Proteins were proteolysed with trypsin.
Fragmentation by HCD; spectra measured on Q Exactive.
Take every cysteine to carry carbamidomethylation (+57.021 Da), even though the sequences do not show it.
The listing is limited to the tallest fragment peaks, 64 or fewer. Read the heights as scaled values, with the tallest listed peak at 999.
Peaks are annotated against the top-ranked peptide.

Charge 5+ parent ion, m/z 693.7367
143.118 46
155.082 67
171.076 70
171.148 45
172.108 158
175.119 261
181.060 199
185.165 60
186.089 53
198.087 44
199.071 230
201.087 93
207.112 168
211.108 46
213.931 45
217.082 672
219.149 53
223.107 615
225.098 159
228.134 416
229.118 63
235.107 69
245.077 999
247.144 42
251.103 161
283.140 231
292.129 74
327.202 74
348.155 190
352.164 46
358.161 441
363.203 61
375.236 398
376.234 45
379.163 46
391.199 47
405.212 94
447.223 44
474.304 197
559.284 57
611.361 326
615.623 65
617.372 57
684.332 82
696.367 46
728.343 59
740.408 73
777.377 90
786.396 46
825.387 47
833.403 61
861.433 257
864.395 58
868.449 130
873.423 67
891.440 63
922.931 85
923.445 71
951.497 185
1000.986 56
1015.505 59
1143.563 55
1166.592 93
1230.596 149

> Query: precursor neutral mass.
3463.647 Da, the result of (m/z minus 1.00728) times 5.

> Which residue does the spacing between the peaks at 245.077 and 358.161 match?
The spacing comes out at 113.084. That corresponds to leucine or isoleucine (L/I), residue mass 113.084.

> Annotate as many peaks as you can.
mz,ion
175.12,y1+ +R
375.24,y3+ +SL
474.30,y4+ +V
611.36,y5+ +H
740.41,y6+ +E
868.45,y7+ +Q
684.33,y11++
922.93,y15++
615.62,y15+++
1000.99,y17++ +GV
245.08,b2+ +DE
358.16,b3+ +L
861.43,b7+
1015.51,b9+ +PG
1143.56,b10+ +Q
1230.60,b11+ +S
951.50,y8-CH4SO+
1166.59,y10-CH4SO+
864.40,y14-H2O++
217.08,a2+
155.08,int(PG)
186.09,int(GQ)
207.11,int(YA-CO)
223.11,int(SY-CO)
225.10,int(SH)
228.13,int(VQ)
235.11,int(YA)
251.10,int(SY)
283.14,int(PGQ)
292.13,int(QY)
327.20,int(VVQ)
379.16,int(QSY)
391.20,int(VQY)
405.21,int(KFE)

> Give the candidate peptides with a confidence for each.
DELVKFEPGQSYAGVVQYSHSQM(ox)QEHVSLR
Match confidence: very strong
Close rivals: none close

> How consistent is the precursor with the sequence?
Error in ppm: +0.1 (calculated m/z 693.7366).

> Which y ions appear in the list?
y1, y3, y4, y5, y6, y7, y11, y15 and y17.

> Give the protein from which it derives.
Collagen alpha-1(VI) chain (COL6A1, P12109), residues 648 to 677.